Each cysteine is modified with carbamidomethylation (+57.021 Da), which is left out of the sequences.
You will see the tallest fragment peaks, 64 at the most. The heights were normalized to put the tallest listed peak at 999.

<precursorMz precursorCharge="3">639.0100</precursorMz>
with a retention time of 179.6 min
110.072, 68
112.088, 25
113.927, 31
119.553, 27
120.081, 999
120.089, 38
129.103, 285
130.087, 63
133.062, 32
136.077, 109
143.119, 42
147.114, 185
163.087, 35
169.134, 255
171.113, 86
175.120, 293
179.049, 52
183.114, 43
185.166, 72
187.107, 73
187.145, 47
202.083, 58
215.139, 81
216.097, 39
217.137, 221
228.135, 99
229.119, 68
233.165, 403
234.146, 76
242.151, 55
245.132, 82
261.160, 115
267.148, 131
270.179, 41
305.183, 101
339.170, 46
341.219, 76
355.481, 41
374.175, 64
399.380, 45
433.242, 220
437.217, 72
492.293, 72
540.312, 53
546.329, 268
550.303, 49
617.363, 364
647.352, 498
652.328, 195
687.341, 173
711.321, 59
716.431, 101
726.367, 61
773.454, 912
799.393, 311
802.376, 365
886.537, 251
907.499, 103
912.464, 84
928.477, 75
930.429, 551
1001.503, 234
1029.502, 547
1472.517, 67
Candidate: SNSRLEDQVIGVALQASK [probable]
PTMs: none
Theoretical neutral mass: 1914.0171 Da
Intensity explained: 49%
Bond coverage: 13 of 17
Protein match: Glutamine and serine-rich protein 1 (QSER1, Q2KHR3)
Location: 613-630
Organism: Homo sapiens
Neutral mass: 1914.008 Da
Order taken from the database: S1-N2, S3-E6
Annotated peaks: {"Imm-R-17": 112.088, "y1-18": 129.103, "y1-17": 130.087, "IG-28 internal": 143.119, "y1": 147.114, "IG internal": 171.113, "b2": 202.083, "QV internal": 228.135, "y2": 234.146, "LQ internal": 242.151, "y3": 305.183, "QVI internal": 341.219, "y4": 433.242, "y5": 546.329, "y6": 617.363, "b6": 687.341, "y7": 716.431, "y8": 773.454, "b7": 802.376, "y9": 886.537, "b8": 930.429, "a9": 1001.503, "b9": 1029.502}

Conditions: Sample: Homo sapiens. Conditions of this sample: strain: HEK293T; material: cells; method: Q Exactive, data-dependent MS/MS. The peptides result from digestion with trypsin. MS/MS fragmentation: HCD.